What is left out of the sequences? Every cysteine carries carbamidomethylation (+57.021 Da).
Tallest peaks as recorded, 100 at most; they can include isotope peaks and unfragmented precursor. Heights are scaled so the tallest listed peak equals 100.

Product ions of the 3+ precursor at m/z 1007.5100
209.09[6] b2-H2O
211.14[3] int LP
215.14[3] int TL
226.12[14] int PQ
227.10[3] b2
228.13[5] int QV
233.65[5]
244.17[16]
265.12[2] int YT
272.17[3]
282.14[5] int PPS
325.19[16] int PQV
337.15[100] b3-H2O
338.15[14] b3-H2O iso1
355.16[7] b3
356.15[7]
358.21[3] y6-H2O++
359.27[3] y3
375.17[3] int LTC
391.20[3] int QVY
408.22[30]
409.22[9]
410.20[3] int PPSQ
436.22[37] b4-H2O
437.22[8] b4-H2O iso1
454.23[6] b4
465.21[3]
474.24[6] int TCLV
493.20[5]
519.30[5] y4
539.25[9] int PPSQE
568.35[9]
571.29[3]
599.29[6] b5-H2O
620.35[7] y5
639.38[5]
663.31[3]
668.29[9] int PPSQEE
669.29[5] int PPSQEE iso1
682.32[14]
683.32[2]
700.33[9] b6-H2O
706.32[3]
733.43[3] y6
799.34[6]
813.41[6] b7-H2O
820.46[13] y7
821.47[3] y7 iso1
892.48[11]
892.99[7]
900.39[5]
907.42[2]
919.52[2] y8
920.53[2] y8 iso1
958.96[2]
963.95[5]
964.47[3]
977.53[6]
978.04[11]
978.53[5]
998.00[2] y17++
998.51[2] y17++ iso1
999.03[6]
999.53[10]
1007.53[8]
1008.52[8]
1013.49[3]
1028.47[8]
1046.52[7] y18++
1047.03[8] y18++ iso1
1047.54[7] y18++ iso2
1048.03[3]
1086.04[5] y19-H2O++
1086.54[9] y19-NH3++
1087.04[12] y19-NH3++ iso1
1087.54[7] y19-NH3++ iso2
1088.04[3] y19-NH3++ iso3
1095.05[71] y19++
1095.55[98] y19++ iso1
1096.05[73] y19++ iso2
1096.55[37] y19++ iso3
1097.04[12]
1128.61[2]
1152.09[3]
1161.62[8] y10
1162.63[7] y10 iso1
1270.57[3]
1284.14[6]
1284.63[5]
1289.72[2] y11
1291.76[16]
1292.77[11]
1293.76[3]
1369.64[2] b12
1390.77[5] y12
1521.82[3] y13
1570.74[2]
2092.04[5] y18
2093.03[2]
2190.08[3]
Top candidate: EPQVYTLPPSQEEMTKNQVSLTCLVK isolated at M+1 [0.90]
Modified residues: only the fixed ones; Chemical formula: C131H215N33O44S2; Calculated mass: 3018.5042 Da; Share of listed intensity explained: 70%; Backbone bonds with an ion: 17 of 25; From protein: Immunoglobulin heavy constant gamma 4 (IGHG4, P01861); Residues: 225-250; Precursor neutral mass: 3019.508 Da (M+1 peak); Stretches of unproven order: E1-P2, Y5-L7, S10-E12, N17-Q18, L24-K26

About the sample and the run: Source species: Homo sapiens. Experimental condition: material: lung tissue; clinical group: lung squamous cell carcinoma tumor; method: label-free LC-MS/MS, Q Exactive, basic reversed-phase fractionation; fraction: bRPLC fraction 02. Protease used: trypsin. Frag. method: HCD.